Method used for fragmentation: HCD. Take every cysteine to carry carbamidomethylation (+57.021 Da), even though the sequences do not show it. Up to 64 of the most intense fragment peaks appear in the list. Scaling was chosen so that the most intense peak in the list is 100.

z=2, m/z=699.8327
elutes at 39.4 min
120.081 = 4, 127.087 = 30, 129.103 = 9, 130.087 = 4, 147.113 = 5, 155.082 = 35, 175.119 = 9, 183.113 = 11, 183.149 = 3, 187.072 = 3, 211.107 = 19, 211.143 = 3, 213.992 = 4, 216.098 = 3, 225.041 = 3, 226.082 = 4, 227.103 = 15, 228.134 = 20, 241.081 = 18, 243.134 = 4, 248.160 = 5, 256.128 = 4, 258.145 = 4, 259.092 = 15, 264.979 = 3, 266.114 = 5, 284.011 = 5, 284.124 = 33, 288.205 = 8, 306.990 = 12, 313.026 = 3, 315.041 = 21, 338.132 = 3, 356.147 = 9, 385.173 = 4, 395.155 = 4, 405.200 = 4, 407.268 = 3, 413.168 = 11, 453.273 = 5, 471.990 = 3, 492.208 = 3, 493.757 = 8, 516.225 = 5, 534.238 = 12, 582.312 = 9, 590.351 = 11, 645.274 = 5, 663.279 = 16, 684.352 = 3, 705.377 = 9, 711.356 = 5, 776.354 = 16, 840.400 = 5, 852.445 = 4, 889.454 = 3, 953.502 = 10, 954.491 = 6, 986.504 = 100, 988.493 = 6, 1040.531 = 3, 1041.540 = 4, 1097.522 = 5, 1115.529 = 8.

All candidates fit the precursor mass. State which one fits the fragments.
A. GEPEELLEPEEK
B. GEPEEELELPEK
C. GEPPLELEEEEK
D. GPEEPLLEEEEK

Option D.

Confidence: confident
Peak annotations: 147.113 (y1) | 405.200 (y3) | 534.238 (y4) | 663.279 (y5) | 776.354 (y6) | 889.454 (y7) | 986.504 (y8) | 493.757 (y8 2+) | 1115.529 (y9) | 155.082 (b2) | 284.124 (b3) | 413.168 (b4) | 129.103 (y1-H2O) | 130.087 (y1-NH3) | 258.145 (y2-H2O) | 516.225 (y4-H2O) | 645.274 (y5-H2O) | 1097.522 (y9-H2O) | 266.114 (b3-H2O) | 395.155 (b4-H2O) | 492.208 (b5-H2O) | 127.087 (a2) | 256.128 (a3) | 385.173 (a4) | 183.149 (int. PL-CO) | 211.143 (int. PL) | 227.103 (int. PE) | 241.081 (int. EE-H2O) | 243.134 (int. LE) | 259.092 (int. EE) | 356.147 (int. PEE) | 453.273 (int. EPLL) | 582.312 (int. PLLEE) | 711.356 (int. PLLEEE)